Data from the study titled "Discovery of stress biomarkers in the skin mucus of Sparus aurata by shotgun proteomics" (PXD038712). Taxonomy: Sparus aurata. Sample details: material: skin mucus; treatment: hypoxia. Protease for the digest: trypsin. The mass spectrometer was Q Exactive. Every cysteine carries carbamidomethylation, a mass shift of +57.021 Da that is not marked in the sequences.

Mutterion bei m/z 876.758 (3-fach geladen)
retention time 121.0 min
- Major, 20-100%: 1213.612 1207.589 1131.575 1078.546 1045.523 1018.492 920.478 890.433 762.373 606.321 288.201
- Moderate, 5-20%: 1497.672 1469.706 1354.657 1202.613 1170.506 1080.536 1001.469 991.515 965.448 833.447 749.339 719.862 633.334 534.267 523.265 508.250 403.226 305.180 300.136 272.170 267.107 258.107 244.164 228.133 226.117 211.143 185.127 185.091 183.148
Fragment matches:
- 288.20: y2 +LR
- 403.23: y3 +D
- 534.27: y4 +M
- 633.33: y5 +V
- 762.37: y6 +E
- 890.43: y7 +Q
- 1018.49: y8 +Q
- 1131.58: y9 +L
- 1202.61: y10 +A
- 267.11: b2 +EH
- 508.25: b5 +LGA
- 1497.67: b15
- 749.34: b15^2+
- 1001.47: y8-NH3
- 228.13: int(GAV)
Possible sequences:
1) EHLGAVGQTSTDTEALQQEVMDLR (confidence 90%)
Calculated mass: 2627.2497 Da
Intensity explained: 42%
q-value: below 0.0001
Source protein: MYC binding protein (LOC115567438, A0A671W9E7)
Protein's organism: Sparus aurata
Precursor neutral mass: 2627.252 Da
Residues whose order the peaks leave open: E1-H2, L3-A5, V6-E14, L23-R24